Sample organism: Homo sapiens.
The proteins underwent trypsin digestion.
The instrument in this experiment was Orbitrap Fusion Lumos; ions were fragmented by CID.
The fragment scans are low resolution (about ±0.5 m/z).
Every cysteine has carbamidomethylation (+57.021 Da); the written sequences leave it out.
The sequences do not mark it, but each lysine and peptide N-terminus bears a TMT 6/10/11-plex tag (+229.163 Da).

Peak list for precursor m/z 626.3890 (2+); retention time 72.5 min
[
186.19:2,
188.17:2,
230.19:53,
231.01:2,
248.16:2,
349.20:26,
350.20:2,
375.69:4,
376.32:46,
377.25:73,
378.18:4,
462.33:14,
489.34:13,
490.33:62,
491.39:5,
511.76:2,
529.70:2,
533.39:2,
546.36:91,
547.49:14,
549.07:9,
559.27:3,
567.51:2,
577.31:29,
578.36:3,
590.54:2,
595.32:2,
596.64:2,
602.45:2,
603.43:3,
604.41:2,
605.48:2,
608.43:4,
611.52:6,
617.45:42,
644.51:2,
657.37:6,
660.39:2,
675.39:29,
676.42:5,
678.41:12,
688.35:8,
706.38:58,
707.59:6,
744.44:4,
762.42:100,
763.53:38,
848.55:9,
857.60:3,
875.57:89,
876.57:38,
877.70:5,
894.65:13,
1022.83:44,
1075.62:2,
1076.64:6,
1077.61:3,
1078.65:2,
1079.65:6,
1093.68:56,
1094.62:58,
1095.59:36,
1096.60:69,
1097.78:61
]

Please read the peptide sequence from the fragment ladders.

The precursor sits at m/z 626.3890 with charge 2+, so the neutral mass is 1250.763 Da.

y ions in order from the C-terminus, measured from water plus a proton (19.018):
y1 376.32: +357.30 = K(+229.16)
y2 489.34: +113.02 = L/I
y3 546.36: +57.02 = G
y4 675.39: +129.03 = E
y5 762.42: +87.03 = S
y6 875.57: +113.15 = L/I
End of the y ladder to MH+: 376.20 = F with the terminal +229.16

b series, N-terminal residue first, counted from a proton (1.007):
b1 377.25: +376.24 = F with the terminal +229.16
b2 490.33: +113.08 = L/I
b3 577.31: +86.98 = S
b4 706.38: +129.07 = E
How far from the last b ion to MH+ minus water? 527.38 = unidentified residues

The matched sequence, FLSEGLK, has a theoretical mass of 1250.764 Da. These steps cannot tell L from I.

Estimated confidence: 0.99
Peak annotations: 349.20 = a1, 376.32 = y1, 377.25 = b1, 378.18 = b1 isotope, 462.33 = a2, 489.34 = y2, 490.33 = b2, 491.39 = b2 isotope, 546.36 = y3, 547.49 = y3 isotope, 559.27 = b3-H2O, 577.31 = b3, 578.36 = b3 isotope, 617.45 = prec-H2O^2, 657.37 = y4-H2O, 675.39 = y4, 676.42 = y4 isotope, 678.41 = a4, 688.35 = b4-H2O, 706.38 = b4, 744.44 = y5-H2O, 762.42 = y5, 763.53 = y5 isotope, 848.55 = a6, 857.60 = y6-H2O, 875.57 = y6